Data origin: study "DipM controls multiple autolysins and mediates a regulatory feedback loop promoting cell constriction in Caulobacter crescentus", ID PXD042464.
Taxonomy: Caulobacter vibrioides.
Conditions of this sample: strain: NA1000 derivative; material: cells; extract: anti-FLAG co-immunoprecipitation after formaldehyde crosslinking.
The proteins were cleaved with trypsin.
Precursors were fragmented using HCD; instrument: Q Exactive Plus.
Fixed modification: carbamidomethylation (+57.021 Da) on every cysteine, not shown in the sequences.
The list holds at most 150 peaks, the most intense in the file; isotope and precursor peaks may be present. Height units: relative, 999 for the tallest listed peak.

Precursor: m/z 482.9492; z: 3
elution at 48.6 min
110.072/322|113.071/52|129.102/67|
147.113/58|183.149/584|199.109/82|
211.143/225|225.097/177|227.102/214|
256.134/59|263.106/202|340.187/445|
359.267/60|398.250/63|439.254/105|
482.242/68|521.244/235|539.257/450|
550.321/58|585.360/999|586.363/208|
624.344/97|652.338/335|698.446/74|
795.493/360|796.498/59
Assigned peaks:
  147.113 y(1) +K
  359.267 y(3) +LV
  585.360 y(5) +PE
  698.446 y(6) +L
  795.493 y(7) +P
  398.250 y(7)^2+
  225.097 b(2) +HS
  539.257 b(6)
  652.338 b(7) +L
  129.102 y(1)-18
  521.244 b(6)-18
  624.344 a(7)
  183.149 int. LP-28
  199.109 int. PE-28
  211.143 int. LP
  227.102 int. PE
  340.187 int. LPE
  439.254 int. PELV
  550.321 int. PLPEL
  110.072 Imm-H
  586.363 y(5) isotope
  796.498 y(7) isotope
Peptide call: HSTVGGLPLPELVK
How sure: 99%
Modifications: none
Elemental formula: C66H111N17O19
Precursor error: +1.1 ppm
Share of listed intensity explained: 93%
Cleavages seen: 7 of 13
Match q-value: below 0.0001
Source protein: Malate dehydrogenase (mdh, B8GVT2)
Location: 186-199
Taxon: Caulobacter vibrioides
Precursor neutral mass: 1445.826 Da